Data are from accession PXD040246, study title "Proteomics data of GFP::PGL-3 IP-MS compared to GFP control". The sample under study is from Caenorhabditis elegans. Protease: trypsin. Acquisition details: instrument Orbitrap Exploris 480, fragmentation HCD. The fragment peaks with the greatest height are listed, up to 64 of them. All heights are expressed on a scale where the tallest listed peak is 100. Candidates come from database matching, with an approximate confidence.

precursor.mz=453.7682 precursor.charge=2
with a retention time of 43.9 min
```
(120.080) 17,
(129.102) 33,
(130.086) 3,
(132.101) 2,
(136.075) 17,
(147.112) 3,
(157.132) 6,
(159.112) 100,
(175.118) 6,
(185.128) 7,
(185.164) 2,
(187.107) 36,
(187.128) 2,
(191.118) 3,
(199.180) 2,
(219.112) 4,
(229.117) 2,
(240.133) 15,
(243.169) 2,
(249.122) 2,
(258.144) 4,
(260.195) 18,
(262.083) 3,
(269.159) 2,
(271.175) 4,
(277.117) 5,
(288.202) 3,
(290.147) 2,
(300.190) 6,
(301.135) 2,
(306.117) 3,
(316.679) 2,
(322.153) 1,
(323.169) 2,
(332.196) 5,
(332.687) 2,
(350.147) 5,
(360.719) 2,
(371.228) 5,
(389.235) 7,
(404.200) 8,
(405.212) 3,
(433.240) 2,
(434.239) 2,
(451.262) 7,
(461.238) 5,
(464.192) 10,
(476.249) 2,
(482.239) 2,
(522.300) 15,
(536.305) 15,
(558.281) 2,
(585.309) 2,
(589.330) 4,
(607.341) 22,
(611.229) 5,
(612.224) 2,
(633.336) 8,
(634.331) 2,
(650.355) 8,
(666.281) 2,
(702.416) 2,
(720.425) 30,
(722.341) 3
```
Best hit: SVLAFEKI [99%]
Modified residues: none
Elemental formula: C43H71N9O12
Monoisotopic mass: 905.5222 Da
Explained intensity: 65%
Bonds covered: 6 of 7
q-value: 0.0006
Taxon: Caenorhabditis elegans
Precursor neutral mass: 905.522 Da
Residues the ladder does not order: S1-V2
Identified fragments: 120.080 = F immonium | 132.101 = y1 | 157.132 = LA-CO internal | 159.112 = a2 | 185.128 = LA internal | 187.107 = b2 | 191.118 = AF-CO internal | 219.112 = AF internal | 240.133 = EK-H2O internal | 243.169 = y2-NH3 | 249.122 = FE-CO internal | 258.144 = EK internal | 260.195 = y2 | 277.117 = FE internal | 300.190 = b3 | 332.196 = LAF internal | 360.719 = y6^2 | 371.228 = b4 | 389.235 = y3 | 405.212 = FEK internal | 461.238 = LAFE internal | 476.249 = AFEK internal | 536.305 = y4 | 589.330 = y5-H2O | 607.341 = y5 | 702.416 = y6-H2O | 720.425 = y6